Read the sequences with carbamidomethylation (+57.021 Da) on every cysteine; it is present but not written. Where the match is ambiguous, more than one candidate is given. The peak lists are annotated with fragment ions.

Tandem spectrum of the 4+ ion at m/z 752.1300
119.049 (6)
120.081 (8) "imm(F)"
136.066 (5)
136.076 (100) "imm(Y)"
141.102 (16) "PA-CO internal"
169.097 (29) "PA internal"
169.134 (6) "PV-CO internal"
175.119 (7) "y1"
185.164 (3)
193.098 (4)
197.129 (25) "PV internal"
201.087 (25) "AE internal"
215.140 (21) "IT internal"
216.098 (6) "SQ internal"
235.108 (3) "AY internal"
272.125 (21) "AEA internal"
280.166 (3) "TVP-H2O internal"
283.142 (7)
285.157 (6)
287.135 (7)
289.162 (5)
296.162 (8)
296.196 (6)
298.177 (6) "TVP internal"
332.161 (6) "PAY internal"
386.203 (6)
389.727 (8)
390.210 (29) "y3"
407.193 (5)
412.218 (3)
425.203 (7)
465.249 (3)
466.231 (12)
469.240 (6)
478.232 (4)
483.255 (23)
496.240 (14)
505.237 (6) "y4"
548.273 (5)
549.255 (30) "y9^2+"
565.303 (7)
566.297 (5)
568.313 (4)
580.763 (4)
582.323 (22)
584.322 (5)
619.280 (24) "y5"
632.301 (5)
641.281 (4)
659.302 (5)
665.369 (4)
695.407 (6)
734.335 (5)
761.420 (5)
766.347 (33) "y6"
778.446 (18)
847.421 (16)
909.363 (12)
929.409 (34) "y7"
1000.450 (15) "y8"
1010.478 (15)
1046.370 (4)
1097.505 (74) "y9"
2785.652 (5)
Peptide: ETAEAYLGQ[Deamidated]PVKHAVITVPAYFNDSQR (75%) / ETAEAYLGQPVKHAVITVPAYFNDSQR at M+1 (10%)
Either deamidation, or the instrument picked a heavier isotope.
Source protein: Heat shock 70 kDa protein 6 (HSPA6, P17066); Location: 131-157; Protein's organism: Homo sapiens

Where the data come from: The sample was taken from Homo sapiens. Protein cleavage by trypsin. Fragmentation type: HCD.